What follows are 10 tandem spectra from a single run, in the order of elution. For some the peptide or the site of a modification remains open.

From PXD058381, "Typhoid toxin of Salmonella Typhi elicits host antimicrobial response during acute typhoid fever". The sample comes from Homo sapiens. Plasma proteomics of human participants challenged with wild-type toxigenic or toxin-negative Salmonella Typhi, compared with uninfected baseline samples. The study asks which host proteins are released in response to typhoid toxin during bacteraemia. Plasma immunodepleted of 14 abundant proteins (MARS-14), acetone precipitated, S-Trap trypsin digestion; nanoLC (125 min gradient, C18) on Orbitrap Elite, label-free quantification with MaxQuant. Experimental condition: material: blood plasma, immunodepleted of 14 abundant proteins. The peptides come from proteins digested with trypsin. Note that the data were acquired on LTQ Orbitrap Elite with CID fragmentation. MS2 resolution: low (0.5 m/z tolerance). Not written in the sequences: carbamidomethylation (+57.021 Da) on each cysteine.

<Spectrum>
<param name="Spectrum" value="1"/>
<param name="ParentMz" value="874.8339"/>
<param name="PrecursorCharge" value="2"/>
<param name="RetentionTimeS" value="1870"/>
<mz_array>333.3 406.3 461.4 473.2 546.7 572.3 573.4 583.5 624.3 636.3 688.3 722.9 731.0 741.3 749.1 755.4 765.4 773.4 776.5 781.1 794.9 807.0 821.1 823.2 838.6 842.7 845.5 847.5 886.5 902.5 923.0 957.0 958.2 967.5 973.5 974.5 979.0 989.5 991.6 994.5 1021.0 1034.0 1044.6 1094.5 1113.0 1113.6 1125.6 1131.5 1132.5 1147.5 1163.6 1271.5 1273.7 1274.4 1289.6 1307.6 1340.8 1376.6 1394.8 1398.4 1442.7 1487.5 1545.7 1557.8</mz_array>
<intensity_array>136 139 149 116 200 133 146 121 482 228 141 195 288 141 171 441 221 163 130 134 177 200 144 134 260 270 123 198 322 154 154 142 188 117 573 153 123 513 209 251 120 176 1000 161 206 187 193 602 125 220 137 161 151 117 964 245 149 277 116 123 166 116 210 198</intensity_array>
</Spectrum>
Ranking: {"AD(-h2o)GESCSASM(ox)MYQEGK": "30%", "ADGES(-h2o)CSASM(ox)MYQEGK": "30%", "ADGE(-h2o)SCSASM(ox)MYQEGK": "25%"}
Organism: Homo sapiens
Peaks accounted for under the best match: 333.3 y3; 461.4 y4; 624.3 y5; 755.4 y6; 847.5 b9; 902.5 y7; 989.5 y8; 994.5 b10; 1147.5 y10; 1289.6 y11-18; 1307.6 y11; 1376.6 y12-18; 1394.8 y12

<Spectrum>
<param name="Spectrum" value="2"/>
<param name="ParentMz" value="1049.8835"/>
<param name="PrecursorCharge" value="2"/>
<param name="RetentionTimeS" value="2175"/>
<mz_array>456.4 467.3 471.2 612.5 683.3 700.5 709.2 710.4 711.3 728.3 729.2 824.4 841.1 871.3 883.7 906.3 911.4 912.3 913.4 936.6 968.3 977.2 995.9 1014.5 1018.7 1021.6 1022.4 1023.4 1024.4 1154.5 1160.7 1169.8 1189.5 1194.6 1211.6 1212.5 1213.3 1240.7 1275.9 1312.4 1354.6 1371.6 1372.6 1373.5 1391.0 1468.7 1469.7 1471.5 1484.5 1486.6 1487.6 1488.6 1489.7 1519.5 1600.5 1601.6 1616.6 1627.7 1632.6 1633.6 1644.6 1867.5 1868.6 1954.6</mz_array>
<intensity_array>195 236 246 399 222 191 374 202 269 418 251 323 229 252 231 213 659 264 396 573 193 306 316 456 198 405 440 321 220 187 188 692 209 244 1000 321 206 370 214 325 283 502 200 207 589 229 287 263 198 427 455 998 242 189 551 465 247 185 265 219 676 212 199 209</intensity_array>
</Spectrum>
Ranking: not identified

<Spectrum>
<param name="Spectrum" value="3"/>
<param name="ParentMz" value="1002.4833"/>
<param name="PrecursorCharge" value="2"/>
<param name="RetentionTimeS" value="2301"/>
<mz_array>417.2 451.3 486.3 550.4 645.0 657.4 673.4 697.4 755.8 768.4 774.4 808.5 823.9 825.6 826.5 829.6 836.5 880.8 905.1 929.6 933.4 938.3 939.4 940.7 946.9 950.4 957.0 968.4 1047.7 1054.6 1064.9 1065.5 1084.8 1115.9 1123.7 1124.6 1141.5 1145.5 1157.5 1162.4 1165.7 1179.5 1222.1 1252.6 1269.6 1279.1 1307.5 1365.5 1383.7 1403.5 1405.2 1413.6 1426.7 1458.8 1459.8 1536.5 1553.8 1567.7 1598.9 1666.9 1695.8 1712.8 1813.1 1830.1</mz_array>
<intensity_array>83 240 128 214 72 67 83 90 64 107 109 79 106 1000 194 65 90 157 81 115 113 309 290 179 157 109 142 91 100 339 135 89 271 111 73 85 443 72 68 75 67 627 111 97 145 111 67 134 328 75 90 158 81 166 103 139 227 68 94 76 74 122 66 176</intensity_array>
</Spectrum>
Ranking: {"KYNSQNQSNN(deam)QFVLYR": "85%", "KYNSQNQSN(deam)NQFVLYR": "15%"}
Chemical formula: C87H130N26O29 | Monoisotopic mass: 2002.9497 Da | Precursor error: +1.2 ppm | Matched intensity: 55% | Organism: Homo sapiens
Peaks accounted for under the best match: 451.3 y3; 550.4 y4; 697.4 y5; 808.5 y6-17; 825.6 y6; 826.5 y6+i; 929.6 y15-18^2; 933.4 b8-17; 938.3 y15^2; 950.4 b8; 1054.6 y8; 1123.7 y9-18; 1124.6 y9-17; 1141.5 y9; 1162.4 b10-17; 1179.5 b10; 1252.6 y10-17; 1269.6 y10; 1307.5 b11; 1383.7 y11; 1426.7 a12; 1553.8 b13; 1598.9 y13; 1666.9 b14; 1695.8 y14-17; 1712.8 y14

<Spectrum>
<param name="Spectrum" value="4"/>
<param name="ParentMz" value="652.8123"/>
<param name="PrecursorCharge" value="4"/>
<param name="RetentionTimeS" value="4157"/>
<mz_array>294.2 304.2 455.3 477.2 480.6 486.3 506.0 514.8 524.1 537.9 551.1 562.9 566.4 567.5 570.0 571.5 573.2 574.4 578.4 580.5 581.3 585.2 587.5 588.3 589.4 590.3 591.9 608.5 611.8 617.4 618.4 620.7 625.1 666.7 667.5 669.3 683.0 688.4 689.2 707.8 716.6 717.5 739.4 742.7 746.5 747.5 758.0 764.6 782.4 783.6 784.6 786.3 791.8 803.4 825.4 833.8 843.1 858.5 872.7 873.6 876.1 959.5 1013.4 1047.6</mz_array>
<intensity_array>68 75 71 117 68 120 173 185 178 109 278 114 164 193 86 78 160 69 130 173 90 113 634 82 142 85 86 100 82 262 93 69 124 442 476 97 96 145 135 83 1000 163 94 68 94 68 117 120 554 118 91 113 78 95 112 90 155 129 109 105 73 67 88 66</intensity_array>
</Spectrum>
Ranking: {"YHFVTPLTSMVVTKPEDN(deam)EDER": "60%"}
Peaks accounted for: 304.2 y2; 589.4 b10^2; 617.4 y10^2; 666.7 y11^2; 688.4 b12^2 or y18^3; 716.6 y12^2; 825.4 y14^2; 858.5 b7; 876.1 y15^2; 959.5 b8

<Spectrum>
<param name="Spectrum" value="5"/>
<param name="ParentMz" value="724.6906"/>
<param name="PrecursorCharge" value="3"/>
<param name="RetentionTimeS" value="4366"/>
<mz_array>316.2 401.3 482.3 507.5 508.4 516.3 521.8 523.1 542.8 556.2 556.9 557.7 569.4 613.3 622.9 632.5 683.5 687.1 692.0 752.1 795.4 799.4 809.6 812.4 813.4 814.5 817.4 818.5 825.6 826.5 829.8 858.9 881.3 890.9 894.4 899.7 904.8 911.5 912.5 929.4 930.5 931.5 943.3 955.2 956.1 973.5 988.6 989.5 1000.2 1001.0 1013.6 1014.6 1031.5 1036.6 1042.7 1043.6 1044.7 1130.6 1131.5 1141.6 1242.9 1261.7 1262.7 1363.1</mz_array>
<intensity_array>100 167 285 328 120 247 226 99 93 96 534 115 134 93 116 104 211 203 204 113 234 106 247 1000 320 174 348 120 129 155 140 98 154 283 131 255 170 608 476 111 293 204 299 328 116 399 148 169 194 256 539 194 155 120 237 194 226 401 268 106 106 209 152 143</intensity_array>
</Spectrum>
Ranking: not identified

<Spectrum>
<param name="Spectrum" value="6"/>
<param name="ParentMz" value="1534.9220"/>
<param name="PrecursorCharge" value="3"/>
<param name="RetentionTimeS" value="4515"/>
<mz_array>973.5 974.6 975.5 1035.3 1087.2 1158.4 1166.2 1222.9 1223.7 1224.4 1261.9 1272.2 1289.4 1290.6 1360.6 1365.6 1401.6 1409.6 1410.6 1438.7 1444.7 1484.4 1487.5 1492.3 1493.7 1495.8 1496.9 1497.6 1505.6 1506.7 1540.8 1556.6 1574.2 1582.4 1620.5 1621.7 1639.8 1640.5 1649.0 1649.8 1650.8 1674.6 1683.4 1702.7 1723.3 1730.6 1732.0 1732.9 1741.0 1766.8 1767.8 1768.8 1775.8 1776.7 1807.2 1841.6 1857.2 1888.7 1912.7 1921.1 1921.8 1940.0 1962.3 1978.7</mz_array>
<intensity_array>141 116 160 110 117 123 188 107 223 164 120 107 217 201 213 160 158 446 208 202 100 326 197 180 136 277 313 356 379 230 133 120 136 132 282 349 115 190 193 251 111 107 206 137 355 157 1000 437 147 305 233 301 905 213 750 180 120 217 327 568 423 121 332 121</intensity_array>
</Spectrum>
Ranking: {"QSGSECICMSPEEDCSHHSEDLCVFDTDSN(deam)DYFTSPACK": "75%"}
Peaks accounted for: 973.5 y8; 1495.8 b13; 1496.9 y25^2; 1621.7 y14; 1732.0 y29^2; 1768.8 y15; 1775.8 y30^2; 1841.6 y31^2; 1921.1 y32^2

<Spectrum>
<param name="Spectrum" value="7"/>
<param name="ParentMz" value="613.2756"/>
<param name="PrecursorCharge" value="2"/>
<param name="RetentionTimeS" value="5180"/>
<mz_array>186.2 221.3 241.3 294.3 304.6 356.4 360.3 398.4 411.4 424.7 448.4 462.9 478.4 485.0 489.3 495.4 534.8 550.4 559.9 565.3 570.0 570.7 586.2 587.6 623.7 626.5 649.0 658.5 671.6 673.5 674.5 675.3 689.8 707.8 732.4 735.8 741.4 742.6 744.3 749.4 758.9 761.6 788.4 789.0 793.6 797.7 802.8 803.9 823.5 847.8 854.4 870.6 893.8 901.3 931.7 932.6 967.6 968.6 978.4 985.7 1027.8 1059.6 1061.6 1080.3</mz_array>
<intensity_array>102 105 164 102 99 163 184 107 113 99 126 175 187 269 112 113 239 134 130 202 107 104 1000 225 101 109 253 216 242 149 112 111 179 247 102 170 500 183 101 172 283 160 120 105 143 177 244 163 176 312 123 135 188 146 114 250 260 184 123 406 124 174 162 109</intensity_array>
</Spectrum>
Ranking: {"(fo)-LVDEDMNSFK": "85%"}
Chemical formula: C52H80N12O20S | Monoisotopic mass: 1224.5333 Da | Precursor error: +2.8 ppm | Matched intensity: 21% | Organism: Homo sapiens
Peaks accounted for: 241.3 b2; 294.3 y2; 356.4 b3; 478.4 y4-17; 495.4 y4; 626.5 y5; 741.4 y6; 742.6 y6+i; 870.6 y7; 932.6 b8; 985.7 y8; 1061.6 b9-18

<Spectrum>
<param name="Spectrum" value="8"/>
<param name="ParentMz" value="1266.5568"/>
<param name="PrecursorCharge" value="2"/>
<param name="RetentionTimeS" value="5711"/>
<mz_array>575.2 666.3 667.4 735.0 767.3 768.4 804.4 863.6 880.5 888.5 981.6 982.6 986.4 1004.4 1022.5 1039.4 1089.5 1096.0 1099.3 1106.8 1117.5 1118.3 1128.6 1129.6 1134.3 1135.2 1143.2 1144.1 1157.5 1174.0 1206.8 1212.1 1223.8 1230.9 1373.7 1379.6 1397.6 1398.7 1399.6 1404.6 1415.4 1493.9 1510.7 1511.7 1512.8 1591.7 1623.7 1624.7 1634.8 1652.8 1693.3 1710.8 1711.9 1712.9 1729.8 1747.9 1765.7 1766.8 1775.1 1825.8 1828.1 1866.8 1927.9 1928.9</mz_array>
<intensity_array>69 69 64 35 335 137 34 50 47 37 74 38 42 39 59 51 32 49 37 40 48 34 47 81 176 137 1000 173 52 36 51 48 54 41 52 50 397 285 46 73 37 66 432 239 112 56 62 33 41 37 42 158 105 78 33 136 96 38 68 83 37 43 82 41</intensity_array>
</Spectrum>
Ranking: {"SCPTCTDSLLN(-nh3)GDFTITYDVNR": "70%"}
Peaks accounted for: 666.3 y5; 767.3 y6; 768.4 y6+i; 804.4 b7-18; 880.5 y7; 981.6 y8; 982.6 y8+i; 1004.4 b9-18; 1022.5 b9; 1117.5 b10-18; 1118.3 b10-18+i; 1128.6 y9; 1143.2 y20^2; 1379.6 y12-18; 1397.6 y12; 1398.7 y12+i; 1404.6 b13; 1510.7 y13; 1511.7 y13+i; 1623.7 y14; 1710.8 y15; 1711.9 y15+i; 1765.7 b16; 1766.8 b16+i; 1825.8 y16; 1866.8 b17

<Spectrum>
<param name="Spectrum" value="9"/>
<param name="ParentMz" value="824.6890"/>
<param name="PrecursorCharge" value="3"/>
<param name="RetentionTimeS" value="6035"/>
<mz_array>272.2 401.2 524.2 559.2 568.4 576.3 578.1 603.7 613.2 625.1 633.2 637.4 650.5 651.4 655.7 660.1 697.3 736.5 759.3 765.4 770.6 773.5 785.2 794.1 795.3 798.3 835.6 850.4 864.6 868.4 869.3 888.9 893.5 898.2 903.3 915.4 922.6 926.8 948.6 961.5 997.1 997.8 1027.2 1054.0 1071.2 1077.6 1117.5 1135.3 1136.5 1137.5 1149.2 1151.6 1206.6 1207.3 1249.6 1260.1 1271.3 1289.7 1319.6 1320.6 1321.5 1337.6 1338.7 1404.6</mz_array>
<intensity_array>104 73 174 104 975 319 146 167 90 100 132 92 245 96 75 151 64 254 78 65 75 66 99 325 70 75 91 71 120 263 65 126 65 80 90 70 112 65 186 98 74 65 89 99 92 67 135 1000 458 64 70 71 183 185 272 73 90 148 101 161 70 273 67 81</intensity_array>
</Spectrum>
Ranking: {"M(ox)YSVN(deam)GYTFGSLPGLSMCAEDR": "40%"}
Peaks accounted for: 272.2 y2-18; 401.2 y3-18; 568.4 y10^2; 603.7 b11-18^2; 613.2 b11^2; 625.1 y11^2; 633.2 y5-17; 770.6 y14^2; 794.1 b15-18^2; 850.4 y7-18; 868.4 y7; 869.3 y7+i; 893.5 y16-18^2; 915.4 b8-18; 1117.5 y10-18; 1135.3 y10; 1136.5 y10+i; 1206.6 b11-18; 1319.6 b12-18; 1337.6 b12; 1338.7 b12+i

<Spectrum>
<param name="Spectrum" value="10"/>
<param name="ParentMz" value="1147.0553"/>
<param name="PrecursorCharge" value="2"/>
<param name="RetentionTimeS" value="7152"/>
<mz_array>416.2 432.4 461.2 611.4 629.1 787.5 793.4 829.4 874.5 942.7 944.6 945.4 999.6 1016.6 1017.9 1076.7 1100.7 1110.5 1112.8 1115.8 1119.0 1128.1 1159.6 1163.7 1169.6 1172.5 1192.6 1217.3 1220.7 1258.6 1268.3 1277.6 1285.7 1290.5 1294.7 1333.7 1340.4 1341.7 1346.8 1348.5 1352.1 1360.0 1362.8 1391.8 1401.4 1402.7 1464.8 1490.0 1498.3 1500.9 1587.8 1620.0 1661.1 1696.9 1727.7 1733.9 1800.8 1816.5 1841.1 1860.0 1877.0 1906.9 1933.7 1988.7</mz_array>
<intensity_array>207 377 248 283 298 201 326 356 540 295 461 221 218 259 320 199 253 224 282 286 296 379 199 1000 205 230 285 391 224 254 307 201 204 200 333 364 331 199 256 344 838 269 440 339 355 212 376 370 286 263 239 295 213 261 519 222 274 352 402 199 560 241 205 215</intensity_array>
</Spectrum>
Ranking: {"(fo)-IVEGSDAEIGMSPWQVMLFR": "40%"}
Peaks accounted for: 611.4 b6-18; 629.1 b6; 793.4 y6; 829.4 b8; 942.7 b9; 999.6 b10; 1076.7 y8 or y19^2; 1163.7 y9; 1217.3 b12; 1277.6 y10-17; 1294.7 y10; 1464.8 y12; 1500.9 b14; 1727.7 b16; 1906.9 y17-17